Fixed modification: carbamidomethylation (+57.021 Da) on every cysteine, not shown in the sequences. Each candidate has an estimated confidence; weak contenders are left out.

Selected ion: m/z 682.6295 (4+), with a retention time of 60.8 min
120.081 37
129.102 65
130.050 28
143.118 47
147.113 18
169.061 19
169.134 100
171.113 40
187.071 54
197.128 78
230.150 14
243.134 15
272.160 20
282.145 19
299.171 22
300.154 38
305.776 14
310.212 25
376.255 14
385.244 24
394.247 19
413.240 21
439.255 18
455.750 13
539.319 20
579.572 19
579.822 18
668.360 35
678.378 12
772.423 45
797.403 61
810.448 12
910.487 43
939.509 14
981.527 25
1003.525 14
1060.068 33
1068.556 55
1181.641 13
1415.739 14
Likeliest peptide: Q[+0.9840]GLLPVLESFKVSFLSALEEYTKK
How sure: 90%
Also possible: QGLLPVLESFKVSFLSALEEYTKK with an M+1 precursor, 5%
Modified residues: deamidation on Q1
Chemical formula: C128H203N27O38
Monoisotopic mass: 2726.4782 Da
Precursor mass error: +3.9 ppm
Intensity explained: 87%
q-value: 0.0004
From protein: Apolipoprotein A-I (APOA1, P02647)
Measured neutral mass: 2726.489 Da
Ions assigned (top candidate):
147.113,y1
376.255,y3
539.319,y4
668.360,y5
797.403,y6
910.487,y7
455.750,y7 2+
981.527,y8
1068.556,y9
1181.641,y10
1415.739,y12
1003.525,y17 2+
1060.068,y18 2+
772.423,y20 3+
187.071,b2
300.154,b3
413.240,b4
129.102,y1-H2O
169.061,b2-H2O
282.145,b3-H2O
272.160,a3
385.244,a4
143.118,internal GL-CO
169.134,internal PV-CO
171.113,internal GL
197.128,internal PV
230.150,internal TK
243.134,internal LE
310.212,internal LPV
439.255,internal PVLE
120.081,imm F

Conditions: Taxonomy: Homo sapiens. Conditions of this sample: material: HDL from plasma; clinical group: healthy control (potential kidney donor). Proteins were proteolysed with trypsin. Acquired on Q Exactive.